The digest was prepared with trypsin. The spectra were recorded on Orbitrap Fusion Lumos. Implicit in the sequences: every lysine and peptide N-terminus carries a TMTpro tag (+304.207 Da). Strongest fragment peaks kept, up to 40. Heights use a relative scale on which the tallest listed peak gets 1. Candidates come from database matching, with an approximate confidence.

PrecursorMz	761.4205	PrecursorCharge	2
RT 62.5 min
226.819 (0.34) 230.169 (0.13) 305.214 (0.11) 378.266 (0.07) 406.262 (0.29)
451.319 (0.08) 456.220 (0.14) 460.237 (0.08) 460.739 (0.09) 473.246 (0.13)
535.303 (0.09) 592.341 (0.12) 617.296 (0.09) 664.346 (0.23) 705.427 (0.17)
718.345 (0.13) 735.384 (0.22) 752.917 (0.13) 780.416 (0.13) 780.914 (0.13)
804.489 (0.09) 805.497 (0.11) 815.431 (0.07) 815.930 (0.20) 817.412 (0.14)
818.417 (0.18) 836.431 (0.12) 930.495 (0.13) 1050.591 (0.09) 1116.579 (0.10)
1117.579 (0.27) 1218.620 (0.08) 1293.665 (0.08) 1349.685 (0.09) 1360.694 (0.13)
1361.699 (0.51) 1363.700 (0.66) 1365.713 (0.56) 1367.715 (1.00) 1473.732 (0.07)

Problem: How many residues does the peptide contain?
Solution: 12 residues long.

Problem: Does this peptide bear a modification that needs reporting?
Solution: No modifications to list.

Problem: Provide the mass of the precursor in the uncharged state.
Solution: 1520.826 Da, which is the difference m/z − 1.00728 multiplied by 2.

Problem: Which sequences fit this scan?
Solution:
#1 TWLVTGSPGGSR (confidence 99%)

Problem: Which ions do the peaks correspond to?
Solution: 473.246 (y5); 617.296 (y7); 718.345 (y8); 817.412 (y9); 930.495 (y10); 1116.579 (y11); 406.262 (b1); 592.341 (b2); 705.427 (b3); 804.489 (b4); 456.220 (y5-NH3); 378.266 (a1); 752.917 (prec-NH3^2+); 305.214 (intact tag)